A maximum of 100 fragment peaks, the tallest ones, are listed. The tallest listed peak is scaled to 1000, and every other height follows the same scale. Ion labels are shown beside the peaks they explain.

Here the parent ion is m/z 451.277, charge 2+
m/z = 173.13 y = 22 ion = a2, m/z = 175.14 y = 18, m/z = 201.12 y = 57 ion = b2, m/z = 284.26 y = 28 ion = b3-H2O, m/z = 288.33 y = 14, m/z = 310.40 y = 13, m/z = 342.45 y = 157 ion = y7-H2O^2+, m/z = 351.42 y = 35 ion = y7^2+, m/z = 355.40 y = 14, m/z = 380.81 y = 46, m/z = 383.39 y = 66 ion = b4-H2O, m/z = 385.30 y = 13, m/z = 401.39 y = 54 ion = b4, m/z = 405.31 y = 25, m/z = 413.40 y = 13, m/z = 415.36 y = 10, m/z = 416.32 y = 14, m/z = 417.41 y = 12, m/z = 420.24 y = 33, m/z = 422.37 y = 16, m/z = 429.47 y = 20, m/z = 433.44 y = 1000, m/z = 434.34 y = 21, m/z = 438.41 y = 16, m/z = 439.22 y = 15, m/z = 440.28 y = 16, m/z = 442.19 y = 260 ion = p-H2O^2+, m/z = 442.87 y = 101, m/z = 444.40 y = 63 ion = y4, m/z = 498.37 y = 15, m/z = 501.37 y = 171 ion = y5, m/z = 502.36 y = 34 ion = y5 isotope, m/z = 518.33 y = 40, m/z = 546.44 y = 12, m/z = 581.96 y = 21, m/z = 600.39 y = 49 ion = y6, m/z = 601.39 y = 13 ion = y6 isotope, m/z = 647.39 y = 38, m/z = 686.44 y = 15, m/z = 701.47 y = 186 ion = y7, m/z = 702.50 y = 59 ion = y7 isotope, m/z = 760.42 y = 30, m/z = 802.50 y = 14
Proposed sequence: VTTVGGVLR - 99%
Molecular formula: C39H72N12O12; Monoisotopic mass: 900.5393 Da; Cleavages seen: 4 of 8

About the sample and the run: Species in the dataset: Bathymodiolus thermophilus and Bathymodiolus azoricus. Enzyme: trypsin. Fragment masses are of low resolution, good to about 0.5 m/z.